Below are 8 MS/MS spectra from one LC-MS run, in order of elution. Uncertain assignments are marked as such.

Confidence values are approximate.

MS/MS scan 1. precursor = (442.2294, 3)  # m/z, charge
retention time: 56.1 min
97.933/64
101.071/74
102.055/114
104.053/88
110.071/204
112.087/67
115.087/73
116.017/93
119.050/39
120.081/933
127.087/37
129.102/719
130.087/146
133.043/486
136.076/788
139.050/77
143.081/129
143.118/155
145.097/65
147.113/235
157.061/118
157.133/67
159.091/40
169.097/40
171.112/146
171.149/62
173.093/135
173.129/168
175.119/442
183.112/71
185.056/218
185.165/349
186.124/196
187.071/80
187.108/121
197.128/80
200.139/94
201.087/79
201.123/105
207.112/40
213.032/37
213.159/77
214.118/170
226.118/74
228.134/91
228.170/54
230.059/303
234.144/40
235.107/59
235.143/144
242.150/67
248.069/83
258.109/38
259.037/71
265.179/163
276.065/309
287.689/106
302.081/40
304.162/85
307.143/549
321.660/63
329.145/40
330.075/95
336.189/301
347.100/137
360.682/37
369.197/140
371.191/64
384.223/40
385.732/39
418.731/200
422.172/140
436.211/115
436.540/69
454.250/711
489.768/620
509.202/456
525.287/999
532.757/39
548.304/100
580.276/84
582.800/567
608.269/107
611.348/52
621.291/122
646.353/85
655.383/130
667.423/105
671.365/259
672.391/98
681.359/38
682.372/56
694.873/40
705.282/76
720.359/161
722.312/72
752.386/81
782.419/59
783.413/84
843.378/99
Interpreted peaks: imm(F) at 120.081 | y1-H2O at 129.102 | y1-NH3 at 130.087 | imm(C(cam)) at 133.043 | y1 at 147.113 | b2 at 228.170 | y2 at 307.143 | y3 at 422.172 | y4 at 509.202 | b10-H2O(2+) at 580.276 | y5 at 608.269 | y6-NH3 at 705.282 | y6 at 722.312
Matches:
#1 VKNLFNVSDC[+57.0215]K selected as M+1	95%
Formula: C57H94N16O18S; Order taken from the database: V1-K2, N3-F5

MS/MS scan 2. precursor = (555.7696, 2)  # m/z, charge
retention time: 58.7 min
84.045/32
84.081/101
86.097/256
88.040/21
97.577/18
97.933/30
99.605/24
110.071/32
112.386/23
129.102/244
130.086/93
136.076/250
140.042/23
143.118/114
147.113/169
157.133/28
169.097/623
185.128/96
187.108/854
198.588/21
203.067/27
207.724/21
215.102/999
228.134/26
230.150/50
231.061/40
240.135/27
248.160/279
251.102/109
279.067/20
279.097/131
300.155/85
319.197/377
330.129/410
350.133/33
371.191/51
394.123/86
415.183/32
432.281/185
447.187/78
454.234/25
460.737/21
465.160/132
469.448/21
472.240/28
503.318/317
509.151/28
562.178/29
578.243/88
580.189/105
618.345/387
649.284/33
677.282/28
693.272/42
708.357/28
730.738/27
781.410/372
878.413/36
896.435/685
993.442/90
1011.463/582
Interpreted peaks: imm(K-NH3) at 84.081 | imm(L/I) at 86.097 | imm(D) at 88.040 | y1-H2O at 129.102 | y1-NH3 at 130.086 | imm(Y) at 136.076 | y1 at 147.113 | AL-CO internal at 157.133 | AL internal at 185.128 | a2 at 187.108 | DD-CO internal at 203.067 | b2 at 215.102 | y2-H2O at 230.150 | DD internal at 231.061 | y2 at 248.160 | DY-CO internal at 251.102 | DY internal at 279.097 | DAL internal at 300.155 | y3 at 319.197 | b3 at 330.129 | YDA internal at 350.133 | DALA internal at 371.191 | DDY internal at 394.123 | y4 at 432.281 | DYDA internal at 465.160 | y5 at 503.318 | DDYD internal at 509.151 | y6 at 618.345 | y7 at 781.410 | y8 at 896.435 | y9-H2O at 993.442 | y9 at 1011.463
Matches:
#1 VDDYDALATK	75%

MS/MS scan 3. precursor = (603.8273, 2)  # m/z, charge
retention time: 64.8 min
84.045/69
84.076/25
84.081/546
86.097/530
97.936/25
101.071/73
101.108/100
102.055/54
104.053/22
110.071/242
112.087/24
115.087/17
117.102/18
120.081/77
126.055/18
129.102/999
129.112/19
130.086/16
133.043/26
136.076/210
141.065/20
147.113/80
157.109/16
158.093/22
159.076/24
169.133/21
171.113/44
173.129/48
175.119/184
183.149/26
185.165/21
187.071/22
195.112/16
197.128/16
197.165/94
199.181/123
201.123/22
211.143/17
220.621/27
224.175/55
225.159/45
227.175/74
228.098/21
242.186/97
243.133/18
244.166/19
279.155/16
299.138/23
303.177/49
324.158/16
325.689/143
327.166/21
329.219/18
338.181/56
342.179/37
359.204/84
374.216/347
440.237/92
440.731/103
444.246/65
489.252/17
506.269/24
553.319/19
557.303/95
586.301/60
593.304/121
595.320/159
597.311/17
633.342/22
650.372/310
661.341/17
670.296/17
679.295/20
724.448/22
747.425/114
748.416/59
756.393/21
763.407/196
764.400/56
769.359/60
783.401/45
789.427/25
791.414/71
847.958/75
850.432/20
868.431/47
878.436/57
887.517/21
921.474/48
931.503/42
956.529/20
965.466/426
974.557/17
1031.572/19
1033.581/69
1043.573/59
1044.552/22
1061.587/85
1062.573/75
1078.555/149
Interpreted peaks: imm(K-NH3) at 84.081 | imm(L/I) at 86.097 | a1 at 101.108 | imm(R-NH3) at 112.087 | imm(F) at 120.081 | y1-H2O at 157.109 | y1-NH3 at 158.093 | y1 at 175.119 | b2-H2O at 224.175 | b2-NH3 at 225.159 | b2 at 242.186 | b3 at 329.219 | y3-NH3 at 342.179 | y3 at 359.204 | b4 at 444.246 | y4 at 506.269 | y5 at 593.304 | precursor-NH3(2+) at 595.320 | y7 at 763.407 | y8 at 878.436 | y9 at 965.466 | y10 at 1078.555
Matches:
#1 KLSDGLSFPSR	75%

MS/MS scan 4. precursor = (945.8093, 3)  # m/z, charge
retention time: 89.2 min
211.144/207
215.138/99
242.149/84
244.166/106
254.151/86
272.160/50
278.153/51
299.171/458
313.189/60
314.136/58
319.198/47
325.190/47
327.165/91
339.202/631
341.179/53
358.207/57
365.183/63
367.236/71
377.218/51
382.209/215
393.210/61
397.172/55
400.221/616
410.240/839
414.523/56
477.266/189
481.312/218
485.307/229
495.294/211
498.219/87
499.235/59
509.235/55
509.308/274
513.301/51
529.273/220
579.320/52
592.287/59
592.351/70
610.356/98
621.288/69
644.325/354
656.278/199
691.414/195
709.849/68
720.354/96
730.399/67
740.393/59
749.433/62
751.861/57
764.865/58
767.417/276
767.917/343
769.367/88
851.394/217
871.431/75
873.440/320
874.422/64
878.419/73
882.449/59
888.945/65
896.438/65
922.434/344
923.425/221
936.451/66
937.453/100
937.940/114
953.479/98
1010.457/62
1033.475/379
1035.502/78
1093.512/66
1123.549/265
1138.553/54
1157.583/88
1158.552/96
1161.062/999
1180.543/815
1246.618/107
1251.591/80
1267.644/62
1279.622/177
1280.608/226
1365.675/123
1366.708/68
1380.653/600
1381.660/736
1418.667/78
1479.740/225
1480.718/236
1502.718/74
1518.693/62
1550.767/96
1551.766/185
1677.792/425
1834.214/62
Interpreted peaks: b2 at 215.138 | IQG internal at 299.171 | PSE internal at 314.136 | b3-H2O at 325.190 | y3-H2O at 358.207 | b4-H2O at 382.209 | b4 at 400.221 | y4 at 477.266 | a5 at 485.307 | b5-H2O at 495.294 | b5 at 513.301 | y5 at 592.287 | b6-H2O at 592.351 | b6 at 610.356 | PSETTK internal at 644.325 | y6 at 720.354 | y7 at 851.394 | y8 at 922.434 | y9 at 1035.502 | y21(2+) at 1161.062 | y11 at 1251.591 | b13-NH3 at 1365.675 | y25(2+) at 1366.708 | y15 at 1677.792
Matches:
#1 TIQGIPSETTKPESLSEIAMQDTQTK selected as M+2	98%
Formula: C119H201N31O46S; Order taken from the database: Q3-G4, S7-K11, P12-L15, S16-E17, T23-K26

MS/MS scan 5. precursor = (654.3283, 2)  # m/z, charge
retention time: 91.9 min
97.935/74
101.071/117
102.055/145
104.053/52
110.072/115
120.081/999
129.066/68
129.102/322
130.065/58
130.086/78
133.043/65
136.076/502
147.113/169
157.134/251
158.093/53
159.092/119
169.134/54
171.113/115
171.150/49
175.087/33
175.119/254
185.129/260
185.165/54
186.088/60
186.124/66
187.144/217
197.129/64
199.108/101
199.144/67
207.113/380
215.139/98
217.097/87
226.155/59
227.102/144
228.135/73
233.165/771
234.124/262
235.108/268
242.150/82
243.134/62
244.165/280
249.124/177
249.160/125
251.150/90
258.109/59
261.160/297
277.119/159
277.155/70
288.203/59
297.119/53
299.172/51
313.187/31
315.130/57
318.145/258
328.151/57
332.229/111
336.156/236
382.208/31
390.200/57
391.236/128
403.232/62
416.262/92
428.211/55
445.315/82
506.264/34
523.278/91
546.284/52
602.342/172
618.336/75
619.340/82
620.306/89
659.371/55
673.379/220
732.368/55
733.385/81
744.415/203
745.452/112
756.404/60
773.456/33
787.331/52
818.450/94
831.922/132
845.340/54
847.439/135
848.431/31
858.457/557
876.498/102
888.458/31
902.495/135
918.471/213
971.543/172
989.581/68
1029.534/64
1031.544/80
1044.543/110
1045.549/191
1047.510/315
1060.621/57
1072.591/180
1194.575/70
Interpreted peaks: imm(E) at 102.055 | imm(F) at 120.081 | y1-H2O at 129.102 | y1-NH3 at 130.086 | y1 at 147.113 | y2-H2O at 226.155 | a2 at 233.165 | y2 at 244.165 | b2 at 261.160 | EAN-H2O internal at 297.119 | ANL internal at 299.172 | EAN internal at 315.130 | b3 at 390.200 | y3 at 391.236 | EANL internal at 428.211 | y4 at 506.264 | y5 at 620.306 | y6 at 733.385 | y7 at 847.439 | y8 at 918.471 | y9 at 1047.510 | y10 at 1194.575
Matches:
#1 IFEANLNDFPK	90%
Formula: C61H90N14O18; Precursor mass error: -10.5 ppm; Order taken from the database: none

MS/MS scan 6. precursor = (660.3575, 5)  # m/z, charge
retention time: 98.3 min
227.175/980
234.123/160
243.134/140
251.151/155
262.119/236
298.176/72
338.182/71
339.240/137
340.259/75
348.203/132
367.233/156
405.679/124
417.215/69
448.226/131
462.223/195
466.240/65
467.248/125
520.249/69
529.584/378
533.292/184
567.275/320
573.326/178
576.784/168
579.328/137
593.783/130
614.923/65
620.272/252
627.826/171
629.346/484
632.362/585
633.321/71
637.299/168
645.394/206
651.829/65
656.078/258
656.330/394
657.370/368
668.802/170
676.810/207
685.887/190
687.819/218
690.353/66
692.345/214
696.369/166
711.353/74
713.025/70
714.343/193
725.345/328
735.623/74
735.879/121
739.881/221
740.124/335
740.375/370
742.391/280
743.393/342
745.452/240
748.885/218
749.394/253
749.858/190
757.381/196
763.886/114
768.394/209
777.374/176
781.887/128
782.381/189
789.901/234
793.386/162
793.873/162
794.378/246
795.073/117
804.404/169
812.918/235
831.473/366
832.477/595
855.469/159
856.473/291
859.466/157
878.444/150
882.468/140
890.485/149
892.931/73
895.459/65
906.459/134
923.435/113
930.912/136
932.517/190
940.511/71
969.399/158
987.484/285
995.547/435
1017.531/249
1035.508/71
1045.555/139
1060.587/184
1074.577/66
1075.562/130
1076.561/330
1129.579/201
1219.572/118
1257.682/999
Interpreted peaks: b2 at 227.175 | LPS internal at 298.176 | SHI internal at 338.182 | b3 at 340.259 | PLH internal at 348.203 | y14(3+) at 573.326 | y10(2+) at 629.346 | y5 at 645.394 | y11(2+) at 685.887 | b15(2+) at 789.901 | y6 at 831.473 | y6+i at 832.477 | y7 at 932.517 | y18(2+) at 1017.531 | y10 at 1257.682
Matches:
#1 LLLPSHTYSHISGGDPLHIPDLTWEQLKK selected as M+2	90%
Formula: C152H235N39O43; Order taken from the database: P4-I11, S12-D15, P16-H18, P20-L22, E25-K29

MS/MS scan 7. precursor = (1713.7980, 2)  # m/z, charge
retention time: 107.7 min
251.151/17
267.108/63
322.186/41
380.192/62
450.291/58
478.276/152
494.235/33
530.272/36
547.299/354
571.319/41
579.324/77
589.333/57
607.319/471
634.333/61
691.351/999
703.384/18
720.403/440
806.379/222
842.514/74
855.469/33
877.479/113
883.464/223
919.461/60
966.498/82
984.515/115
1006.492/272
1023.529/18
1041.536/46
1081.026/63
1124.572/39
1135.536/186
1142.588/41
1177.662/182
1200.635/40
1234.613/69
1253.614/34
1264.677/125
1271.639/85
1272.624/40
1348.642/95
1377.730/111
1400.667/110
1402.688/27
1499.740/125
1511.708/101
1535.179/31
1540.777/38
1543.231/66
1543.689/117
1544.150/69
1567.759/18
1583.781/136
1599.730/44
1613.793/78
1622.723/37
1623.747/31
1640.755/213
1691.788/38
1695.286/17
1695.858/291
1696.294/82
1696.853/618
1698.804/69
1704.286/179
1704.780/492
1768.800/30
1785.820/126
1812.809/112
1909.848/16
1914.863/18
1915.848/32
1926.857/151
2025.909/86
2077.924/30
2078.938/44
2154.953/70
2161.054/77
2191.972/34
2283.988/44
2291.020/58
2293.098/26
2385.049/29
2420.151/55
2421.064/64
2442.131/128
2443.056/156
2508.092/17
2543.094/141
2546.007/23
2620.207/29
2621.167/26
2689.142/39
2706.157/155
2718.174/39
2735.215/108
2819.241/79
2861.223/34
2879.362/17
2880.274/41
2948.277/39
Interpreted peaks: LH internal at 251.151 | HE internal at 267.108 | y2 at 322.186 | LHE internal at 380.192 | b4 at 478.276 | NLHE internal at 494.235 | y5-NH3 at 530.272 | y5 at 547.299 | a5 at 579.324 | b5 at 607.319 | y6 at 634.333 | y7 at 691.351 | b6-NH3 at 703.384 | b6 at 720.403 | y8 at 806.379 | a7 at 855.469 | b7 at 883.464 | y9 at 919.461 | b8-H2O at 966.498 | b8 at 984.515 | y10 at 1006.492 | b9-H2O at 1023.529 | b9 at 1041.536 | b10-H2O at 1124.572 | y11 at 1135.536 | b10 at 1142.588 | y12 at 1234.613 | b11-H2O at 1253.614 | b11 at 1271.639 | y13 at 1348.642 | b12 at 1400.667 | b13 at 1499.740 | y14 at 1511.708 | b29-H2O(2+) at 1543.689 | y29(2+) at 1599.730 | b14 at 1613.793 | y15-H2O at 1622.723 | y15-NH3 at 1623.747 | y15 at 1640.755 | precursor-H2O(2+) at 1704.286 | precursor-NH3(2+) at 1704.780 | b16-NH3 at 1768.800 | b16 at 1785.820 | y17 at 1812.809 | b17 at 1914.863 | y18 at 1926.857 | y19 at 2025.909 | b18 at 2077.924 | b18+i at 2078.938 | y20 at 2154.953 | b19 at 2191.972 | y21 at 2283.988 | b20 at 2291.020 | y22 at 2385.049 | y24 at 2543.094 | b23 at 2620.207 | y25-NH3 at 2689.142 | y25 at 2706.157 | b24-NH3 at 2718.174 | b24 at 2735.215 | y26 at 2819.241 | b26-H2O at 2861.223 | y27 at 2948.277
Matches:
#1 LNLHEIYTGTEEVNGDEYNVESIDGSPGAFR selected as M+1	99%
Formula: C148H221N39O55; Order taken from the database: L1-N2, L3-H4, G15-D16, P27-A29, F30-R31

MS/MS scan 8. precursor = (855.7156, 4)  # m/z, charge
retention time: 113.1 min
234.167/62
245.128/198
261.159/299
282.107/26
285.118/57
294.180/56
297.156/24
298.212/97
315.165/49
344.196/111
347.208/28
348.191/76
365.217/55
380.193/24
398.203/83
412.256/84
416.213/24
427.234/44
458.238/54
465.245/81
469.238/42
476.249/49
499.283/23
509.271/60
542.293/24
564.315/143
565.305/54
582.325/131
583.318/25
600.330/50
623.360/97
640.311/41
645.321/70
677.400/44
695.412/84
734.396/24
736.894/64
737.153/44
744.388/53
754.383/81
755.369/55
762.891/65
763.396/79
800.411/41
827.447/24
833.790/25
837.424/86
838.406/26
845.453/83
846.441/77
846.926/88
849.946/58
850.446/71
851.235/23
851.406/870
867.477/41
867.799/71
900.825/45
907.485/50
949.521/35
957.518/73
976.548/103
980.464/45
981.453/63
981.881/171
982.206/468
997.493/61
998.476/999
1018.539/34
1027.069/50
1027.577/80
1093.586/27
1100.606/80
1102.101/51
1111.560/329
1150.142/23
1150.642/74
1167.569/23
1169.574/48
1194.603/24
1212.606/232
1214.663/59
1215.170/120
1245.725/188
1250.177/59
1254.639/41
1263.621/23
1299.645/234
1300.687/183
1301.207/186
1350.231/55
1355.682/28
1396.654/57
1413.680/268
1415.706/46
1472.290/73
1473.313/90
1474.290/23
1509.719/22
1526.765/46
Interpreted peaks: b2 at 261.159 | PFV internal at 344.196 | b3 at 348.191 | b4-H2O at 458.238 | y4 at 465.245 | b4 at 476.249 | y5 at 564.315 | y11(2+) at 623.360 | PFVTAE internal at 645.321 | y6 at 677.400 | y23(3+) at 833.790 | y24(3+) at 867.477 | y8 at 907.485 | y26(3+) at 949.521 | y18(2+) at 976.548 | y27(3+) at 981.881 | y9-NH3 at 1018.539 | y19(2+) at 1027.069 | y19(2+)+i at 1027.577 | y20(2+) at 1100.606 | y21(2+) at 1150.142 | y21(2+)+i at 1150.642 | y22(2+) at 1214.663 | y22(2+)+i at 1215.170 | y11 at 1245.725 | y23(2+) at 1250.177 | y24(2+) at 1300.687 | y25(2+) at 1350.231 | y27(2+) at 1472.290
Matches:
#1 FLSQPFVTAEVFTGHDGKLVPLKETIVGFNK selected as M+1	98%
Formula: C161H248N38O44; Order taken from the database: F1-L2, G14-V20, P21-K23, E24-T25, G28-K31

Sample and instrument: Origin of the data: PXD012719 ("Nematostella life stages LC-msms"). The material is from Nematostella vectensis. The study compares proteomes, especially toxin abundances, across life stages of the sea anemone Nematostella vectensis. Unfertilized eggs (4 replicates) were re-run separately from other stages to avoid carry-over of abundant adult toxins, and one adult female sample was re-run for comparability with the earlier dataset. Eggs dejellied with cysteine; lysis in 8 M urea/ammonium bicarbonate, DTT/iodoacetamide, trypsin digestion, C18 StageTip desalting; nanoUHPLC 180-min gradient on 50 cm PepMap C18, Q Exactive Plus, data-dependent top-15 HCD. enzyme=trypsin. Fragmentation by HCD.